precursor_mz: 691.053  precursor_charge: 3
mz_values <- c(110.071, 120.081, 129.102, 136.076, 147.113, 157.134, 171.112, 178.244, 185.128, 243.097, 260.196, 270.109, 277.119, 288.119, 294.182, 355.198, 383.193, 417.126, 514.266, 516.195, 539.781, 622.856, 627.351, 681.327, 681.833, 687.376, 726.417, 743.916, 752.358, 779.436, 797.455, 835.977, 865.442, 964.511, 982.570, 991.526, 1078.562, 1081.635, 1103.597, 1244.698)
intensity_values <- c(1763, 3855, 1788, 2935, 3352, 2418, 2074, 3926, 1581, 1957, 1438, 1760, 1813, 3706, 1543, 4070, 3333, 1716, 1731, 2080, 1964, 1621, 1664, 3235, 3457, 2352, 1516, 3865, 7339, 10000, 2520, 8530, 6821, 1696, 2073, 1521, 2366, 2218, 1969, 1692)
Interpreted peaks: 779.436 = y13^2+, 835.977 = y14^2+, 355.198 = y6-NH3^2+, 743.916 = y12^2+, 288.119 = b3, 147.113 = y1, 383.193 = b4-H2O, 136.076 = immonium Y, 797.455 = y7, 157.134 = int. AI-CO, 687.376 = y11^2+, 1081.635 = y9, 982.570 = y8, 129.102 = y1-H2O, 110.071 = immonium H, 270.109 = b3-H2O, 1244.698 = y10, 622.856 = y10^2+, 185.128 = int. AI, 726.417 = y6, 260.196 = y2
Proposed peptides:
1. ESAIIALEYVK[Carbamidomethyl]AHIESLK - 0.90
Modified residues: carbamidomethylation on K11
Precursor neutral mass: 2070.137 Da

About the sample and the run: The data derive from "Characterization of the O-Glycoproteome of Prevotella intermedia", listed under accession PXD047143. Sample species: Prevotella intermedia ATCC 25611 = DSM 20706. Conditions of this sample: strain: ATCC 25611. Enzyme used for proteolysis: trypsin. Instrument: Orbitrap Fusion Lumos, HCD.